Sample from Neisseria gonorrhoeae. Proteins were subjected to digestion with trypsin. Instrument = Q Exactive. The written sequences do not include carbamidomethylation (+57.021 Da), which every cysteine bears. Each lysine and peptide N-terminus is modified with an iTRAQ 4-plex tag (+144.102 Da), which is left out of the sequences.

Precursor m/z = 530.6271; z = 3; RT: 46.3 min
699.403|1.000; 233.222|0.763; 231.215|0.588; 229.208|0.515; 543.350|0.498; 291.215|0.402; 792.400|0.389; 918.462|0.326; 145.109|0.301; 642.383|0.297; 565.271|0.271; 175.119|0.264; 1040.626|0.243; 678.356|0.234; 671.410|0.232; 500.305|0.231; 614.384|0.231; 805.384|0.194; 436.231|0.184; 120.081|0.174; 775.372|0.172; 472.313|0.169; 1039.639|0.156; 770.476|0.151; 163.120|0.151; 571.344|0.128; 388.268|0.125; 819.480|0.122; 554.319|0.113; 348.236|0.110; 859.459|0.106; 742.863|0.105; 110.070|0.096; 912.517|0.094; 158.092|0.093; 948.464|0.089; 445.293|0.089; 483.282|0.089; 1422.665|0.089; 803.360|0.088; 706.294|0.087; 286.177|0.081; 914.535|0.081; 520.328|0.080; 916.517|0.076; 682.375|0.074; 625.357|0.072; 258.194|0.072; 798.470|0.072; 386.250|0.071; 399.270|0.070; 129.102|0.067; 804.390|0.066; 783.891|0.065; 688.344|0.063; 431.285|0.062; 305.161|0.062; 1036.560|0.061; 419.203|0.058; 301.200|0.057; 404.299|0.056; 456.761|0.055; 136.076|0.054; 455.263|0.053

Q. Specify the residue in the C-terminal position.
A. R (arginine).

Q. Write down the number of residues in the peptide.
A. Length: 13 residues.

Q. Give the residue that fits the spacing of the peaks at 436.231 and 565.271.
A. The residue matching the gap of 129.040 is glutamate (E), residue mass 129.043.

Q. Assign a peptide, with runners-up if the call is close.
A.
1. RAQAAGVNLENFR	99%

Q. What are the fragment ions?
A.
175.12: y1
436.23: y3
565.27: y4
678.36: y5
792.40: y6
500.31: b3
571.34: b4
286.18: b4(2+)
642.38: b5
699.40: b6
798.47: b7
912.52: b8
456.76: b8(2+)
158.09: y1-17
305.16: y2-17
419.20: y3-17
775.37: y6-17
483.28: b3-17
554.32: b4-17
625.36: b5-17
682.38: b6-17
472.31: a3
543.35: a4
614.38: a5
671.41: a6
770.48: a7
120.08: Imm-F
145.11: whole tag

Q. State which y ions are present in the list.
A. y1, y3, y4, y5 and y6.

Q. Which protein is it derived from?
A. TIGR01244 family phosphatase (E8M63_06250, A0AAX2TQB8), residues 135 to 147; number of other genes with the same peptide: 1.

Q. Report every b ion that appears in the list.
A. b3, b4, b5, b6, b7 and b8.

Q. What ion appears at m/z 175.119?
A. Assignment for m/z 175.119: y1, i.e. the last residue (R), charge 1+.